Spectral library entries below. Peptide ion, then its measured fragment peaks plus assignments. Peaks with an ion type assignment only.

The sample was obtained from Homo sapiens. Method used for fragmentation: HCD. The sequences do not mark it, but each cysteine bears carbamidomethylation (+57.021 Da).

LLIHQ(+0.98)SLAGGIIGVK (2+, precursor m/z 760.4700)
110.072;999 = imm(H), 129.103;383 = y1-H2O, 130.087;258 = y1-NH3, 147.113;487 = y1, 157.097;116 = GV internal,
199.181;272 = a2, 201.124;97 = SL internal, 223.157;102 = IH-CO internal, 227.176;447 = b2, 239.115;190 = HQ(+0.98)-CO internal,
242.150;76 = LAG internal, 246.182;154 = y2, 251.151;229 = IH internal, 267.109;207 = HQ(+0.98) internal, 303.204;305 = y3,
364.234;68 = LIH internal, 380.193;77 = IHQ(+0.98) internal, 416.288;168 = y4, 449.325;95 = a4, 477.320;181 = b4,
590.840;749 = y12²⁺, 606.363;168 = b5, 643.422;142 = y7, 647.385;253 = y13²⁺, 714.453;174 = y8,
827.540;109 = y9, 914.569;412 = y10, 991.563;196 = b10, 1043.614;403 = y11, 1104.656;129 = b11,
1180.674;233 = y12, 1274.760;76 = b13
Confidence: 90%

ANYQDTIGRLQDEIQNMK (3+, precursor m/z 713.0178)
101.072;49 = imm(Q), 129.103;131 = y1-H2O, 130.087;59 = y1-NH3, 136.076;571 = imm(Y), 147.113;121 = y1,
158.093;58 = a2, 169.061;196 = b2-NH3, 186.088;599 = b2, 215.140;999 = TI internal, 243.110;40 = QN internal,
261.124;44 = y2-NH3, 278.154;95 = y2, 292.130;142 = YQ internal, 332.125;69 = b3-NH3, 349.152;220 = b3,
375.169;71 = y3-NH3, 392.197;110 = y3, 407.156;42 = YQD internal, 460.184;45 = b4-NH3, 520.257;70 = y4,
633.342;53 = y5, 637.831;41 = y10²⁺, 666.343;300 = y11²⁺, 722.885;152 = y12²⁺, 762.383;97 = y6,
773.408;274 = y13²⁺, 821.917;63 = y14-H2O²⁺, 822.412;116 = y14-NH3²⁺, 830.922;581 = y14²⁺, 877.415;91 = y7,
885.946;39 = y15-H2O²⁺, 886.440;198 = y15-NH3²⁺, 894.952;231 = y15²⁺, 921.446;83 = b16-H2O²⁺, 976.484;227 = y16²⁺
Confidence: 99%

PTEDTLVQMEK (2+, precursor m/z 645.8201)
129.103;291 = y1-H2O, 147.114;345 = y1, 171.114;960 = a2, 199.109;767 = b2, 258.146;202 = y2-H2O,
310.138;212 = b3-H2O, 328.151;212 = b3, 407.197;773 = y3, 443.178;841 = b4, 517.241;263 = y4-H2O,
535.263;346 = y4, 634.328;770 = y5, 848.464;796 = y7, 963.479;797 = y8, 1092.536;999 = y9,
1193.580;780 = y10
Confidence: 99%